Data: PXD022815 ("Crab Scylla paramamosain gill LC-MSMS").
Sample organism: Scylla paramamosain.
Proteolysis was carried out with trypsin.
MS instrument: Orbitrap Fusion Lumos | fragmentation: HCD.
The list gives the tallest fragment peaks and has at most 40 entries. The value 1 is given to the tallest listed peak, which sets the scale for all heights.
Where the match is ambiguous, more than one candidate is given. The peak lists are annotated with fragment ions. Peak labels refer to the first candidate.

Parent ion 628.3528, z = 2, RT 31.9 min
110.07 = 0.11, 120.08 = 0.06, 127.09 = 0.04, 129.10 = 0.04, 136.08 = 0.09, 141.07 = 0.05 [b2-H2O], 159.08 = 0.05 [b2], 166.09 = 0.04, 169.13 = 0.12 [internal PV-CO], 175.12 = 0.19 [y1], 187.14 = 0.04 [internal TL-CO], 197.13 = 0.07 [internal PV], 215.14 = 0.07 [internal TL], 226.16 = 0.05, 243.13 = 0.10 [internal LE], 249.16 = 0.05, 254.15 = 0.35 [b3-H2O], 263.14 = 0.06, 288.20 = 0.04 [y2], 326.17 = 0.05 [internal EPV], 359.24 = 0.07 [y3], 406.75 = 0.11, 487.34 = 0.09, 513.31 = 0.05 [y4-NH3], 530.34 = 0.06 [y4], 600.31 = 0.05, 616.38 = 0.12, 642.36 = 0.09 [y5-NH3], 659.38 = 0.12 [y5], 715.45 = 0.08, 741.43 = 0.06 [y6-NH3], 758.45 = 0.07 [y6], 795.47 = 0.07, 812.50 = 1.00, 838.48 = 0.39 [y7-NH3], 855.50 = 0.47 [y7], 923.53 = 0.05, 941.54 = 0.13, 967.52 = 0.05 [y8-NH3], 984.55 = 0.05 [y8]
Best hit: GTLEPVEK[Carbamyl]ALR
How sure: highly likely, 85%
Also possible: nothing close
PTMs: carbamylation on K8
Molecular formula: C54H94N16O18
Calculated monoisotopic mass: 1254.6932 Da
Bonds covered: 9 of 10
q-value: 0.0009
Observed mass: 1254.691 Da
Order not shown by the fragments: G1-T2